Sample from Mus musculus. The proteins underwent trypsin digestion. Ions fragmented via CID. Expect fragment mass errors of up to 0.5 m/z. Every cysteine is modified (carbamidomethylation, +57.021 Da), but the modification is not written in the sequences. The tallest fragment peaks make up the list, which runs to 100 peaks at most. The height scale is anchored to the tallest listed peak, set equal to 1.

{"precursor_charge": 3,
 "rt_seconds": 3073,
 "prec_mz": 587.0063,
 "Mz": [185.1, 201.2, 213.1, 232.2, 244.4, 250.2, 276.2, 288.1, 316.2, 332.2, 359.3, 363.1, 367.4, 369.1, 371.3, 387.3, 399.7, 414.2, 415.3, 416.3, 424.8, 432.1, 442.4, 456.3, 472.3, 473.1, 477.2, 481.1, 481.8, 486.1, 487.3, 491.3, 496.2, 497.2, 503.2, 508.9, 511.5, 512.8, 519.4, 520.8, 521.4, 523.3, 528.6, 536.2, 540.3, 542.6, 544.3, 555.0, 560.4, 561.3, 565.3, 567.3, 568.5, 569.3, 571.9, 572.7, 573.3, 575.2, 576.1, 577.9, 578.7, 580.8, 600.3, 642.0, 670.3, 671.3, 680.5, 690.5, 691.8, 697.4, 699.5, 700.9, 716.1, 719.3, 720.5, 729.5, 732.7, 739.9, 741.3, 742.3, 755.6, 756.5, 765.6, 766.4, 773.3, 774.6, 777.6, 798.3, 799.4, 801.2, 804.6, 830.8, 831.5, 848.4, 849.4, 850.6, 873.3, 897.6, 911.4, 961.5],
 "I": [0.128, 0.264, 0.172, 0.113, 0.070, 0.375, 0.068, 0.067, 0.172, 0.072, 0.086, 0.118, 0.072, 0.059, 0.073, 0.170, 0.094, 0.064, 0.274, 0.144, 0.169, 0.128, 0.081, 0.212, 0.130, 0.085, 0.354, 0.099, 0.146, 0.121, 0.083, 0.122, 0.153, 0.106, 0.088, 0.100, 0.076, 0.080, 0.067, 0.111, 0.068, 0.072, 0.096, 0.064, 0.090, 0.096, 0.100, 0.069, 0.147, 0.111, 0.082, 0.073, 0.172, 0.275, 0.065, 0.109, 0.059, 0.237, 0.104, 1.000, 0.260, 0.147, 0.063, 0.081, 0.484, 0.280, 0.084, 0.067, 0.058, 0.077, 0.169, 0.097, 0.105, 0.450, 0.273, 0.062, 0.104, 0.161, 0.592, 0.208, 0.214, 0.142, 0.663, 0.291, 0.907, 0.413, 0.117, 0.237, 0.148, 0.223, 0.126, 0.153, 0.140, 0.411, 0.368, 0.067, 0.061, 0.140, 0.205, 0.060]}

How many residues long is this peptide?
It contains 15 residues.

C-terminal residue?
Lysine (K).

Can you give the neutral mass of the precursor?
1757.997 Da. Working: subtract the proton mass 1.00728 from the m/z, then multiply by 3.

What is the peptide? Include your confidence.
K(+6)TLFSSQIEELNLPK(+6) (confidence 0.99)

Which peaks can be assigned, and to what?
670.3 -> b_6, 719.3 -> y_6, 848.4 -> y_7, 250.2 -> y_2, 477.2 -> y_4, 671.3 -> b_6 iso1, 720.5 -> y_6 iso1, 798.3 -> b_7, 755.6 -> b_13²⁺, 456.3 -> b_8²⁺, 911.4 -> b_8, 424.8 -> y_7²⁺, 496.2 -> b_4, 799.4 -> b_7 iso1, 363.1 -> y_3, 520.8 -> b_9²⁺, 481.1 -> y_8²⁺, 399.7 -> b_7²⁺, 565.3 -> b_5-H2O, 642.0 -> b_11²⁺, 332.2 -> b_3-NH3, 961.5 -> y_8, 573.3 -> y_5-NH3

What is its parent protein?
Serine (or cysteine) peptidase inhibitor, clade A, member 3K (Serpina3k, A0A0R4J0I1), residues 300 to 314.

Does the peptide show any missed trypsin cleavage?
None.

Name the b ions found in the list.
b4, b6, b7, b8, b9, b11 and b13.

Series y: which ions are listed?
y2, y3, y4, y6, y7 and y8.